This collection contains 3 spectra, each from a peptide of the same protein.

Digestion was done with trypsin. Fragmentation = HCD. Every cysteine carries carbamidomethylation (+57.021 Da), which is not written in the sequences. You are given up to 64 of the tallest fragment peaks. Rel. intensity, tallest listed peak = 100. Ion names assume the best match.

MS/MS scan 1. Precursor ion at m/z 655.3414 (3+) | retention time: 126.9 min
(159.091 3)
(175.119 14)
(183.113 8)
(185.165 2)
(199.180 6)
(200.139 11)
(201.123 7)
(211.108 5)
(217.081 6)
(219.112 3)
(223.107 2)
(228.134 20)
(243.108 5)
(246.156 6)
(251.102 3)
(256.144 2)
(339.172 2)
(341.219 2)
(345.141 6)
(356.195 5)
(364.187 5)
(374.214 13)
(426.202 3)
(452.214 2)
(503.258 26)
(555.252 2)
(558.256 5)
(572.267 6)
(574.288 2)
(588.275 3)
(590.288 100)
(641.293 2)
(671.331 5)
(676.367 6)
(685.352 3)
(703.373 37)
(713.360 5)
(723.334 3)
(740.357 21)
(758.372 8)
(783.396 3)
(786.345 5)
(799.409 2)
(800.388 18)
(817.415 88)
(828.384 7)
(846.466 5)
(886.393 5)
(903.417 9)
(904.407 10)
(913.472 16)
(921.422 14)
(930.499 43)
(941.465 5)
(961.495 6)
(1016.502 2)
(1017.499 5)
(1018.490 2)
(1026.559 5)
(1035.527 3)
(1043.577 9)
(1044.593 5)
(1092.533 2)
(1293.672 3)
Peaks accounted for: y1 at 175.119; internal LS-H2O at 183.113; a2 at 200.139; internal LS at 201.123; b2-NH3 at 211.108; internal SE at 217.081; internal SY-CO at 223.107; b2 at 228.134; internal NQ at 243.108; y2 at 246.156; internal SY at 251.102; internal LLN at 341.219; internal QSE at 345.141; b3 at 356.195; internal SYL at 364.187; y3 at 374.214; b4-NH3 at 426.202; y4 at 503.258; b5 at 572.267; y5 at 590.288; b6 at 671.331; y6 at 703.373; b7-H2O at 740.357; b7 at 758.372; y7-H2O at 799.409; y7-NH3 at 800.388; y7 at 817.415; b8-H2O at 903.417; b8-NH3 at 904.407; y8-NH3 at 913.472; b8 at 921.422; y8 at 930.499; b9-H2O at 1016.502; y9-NH3 at 1026.559; y9 at 1043.577; y11 at 1293.672
Putative peptide: LNQSEVSYLLNLSEQAR 99%

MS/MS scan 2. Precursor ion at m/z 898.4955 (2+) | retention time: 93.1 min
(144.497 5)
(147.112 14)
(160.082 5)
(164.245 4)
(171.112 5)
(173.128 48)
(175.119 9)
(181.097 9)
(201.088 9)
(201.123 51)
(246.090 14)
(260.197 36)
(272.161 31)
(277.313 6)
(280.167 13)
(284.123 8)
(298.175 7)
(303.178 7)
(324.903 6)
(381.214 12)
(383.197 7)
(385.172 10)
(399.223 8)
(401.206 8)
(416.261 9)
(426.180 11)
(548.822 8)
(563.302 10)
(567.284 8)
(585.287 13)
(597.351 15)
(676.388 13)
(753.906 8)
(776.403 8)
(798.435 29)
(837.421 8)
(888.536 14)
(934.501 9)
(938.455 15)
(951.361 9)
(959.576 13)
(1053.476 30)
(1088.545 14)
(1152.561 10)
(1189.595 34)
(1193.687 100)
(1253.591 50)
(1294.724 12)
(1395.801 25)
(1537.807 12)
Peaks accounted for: y1 at 147.112; a2 at 173.128; internal AE at 201.088; b2 at 201.123; y2 at 260.197; b3 at 272.161; b4-H2O at 383.197; b4 at 401.206; y10^2 at 548.822; y5 at 563.302; b6-H2O at 585.287; y11^2 at 597.351; y6 at 676.388; y14-H2O^2 at 753.906; y15^2 at 798.435; b8 at 837.421; y8 at 888.536; y9 at 959.576; y11 at 1193.687; y12 at 1294.724; y13 at 1395.801
Putative peptide: SIAETTPHALVLSTDLK 99%

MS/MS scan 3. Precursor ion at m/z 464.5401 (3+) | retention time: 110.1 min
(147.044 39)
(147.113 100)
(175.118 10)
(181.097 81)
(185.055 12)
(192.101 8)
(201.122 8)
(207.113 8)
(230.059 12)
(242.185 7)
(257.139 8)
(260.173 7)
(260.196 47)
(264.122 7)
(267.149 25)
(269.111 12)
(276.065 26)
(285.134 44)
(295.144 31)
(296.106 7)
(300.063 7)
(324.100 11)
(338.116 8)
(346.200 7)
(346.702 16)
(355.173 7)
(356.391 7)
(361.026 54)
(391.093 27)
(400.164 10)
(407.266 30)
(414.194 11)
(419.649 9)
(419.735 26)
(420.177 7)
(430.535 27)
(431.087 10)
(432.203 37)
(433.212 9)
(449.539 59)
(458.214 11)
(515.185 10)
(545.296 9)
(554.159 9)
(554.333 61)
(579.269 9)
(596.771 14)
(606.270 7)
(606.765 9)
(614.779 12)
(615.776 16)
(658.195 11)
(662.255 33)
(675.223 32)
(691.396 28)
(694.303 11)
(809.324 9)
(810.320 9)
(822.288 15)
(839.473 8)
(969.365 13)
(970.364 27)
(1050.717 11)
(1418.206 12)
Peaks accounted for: y1 at 147.113; y2-H2O at 242.185; y2 at 260.196; a2 at 296.106; b2 at 324.100; y5^2 at 346.200; internal CDD at 391.093; internal DFH at 400.164; y3 at 407.266; b6^2 at 419.649; y6^2 at 419.735; internal FHF at 432.203; b4 at 554.159; y4 at 554.333; internal FHFF at 579.269; y9-NH3^2 at 606.270; y9^2 at 614.779; y5 at 691.396
Putative peptide: YCDDFHFFIK 99%

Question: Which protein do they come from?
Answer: Uncharacterized protein (Bd2680, Q6MJT8, Bdellovibrio bacteriovorus).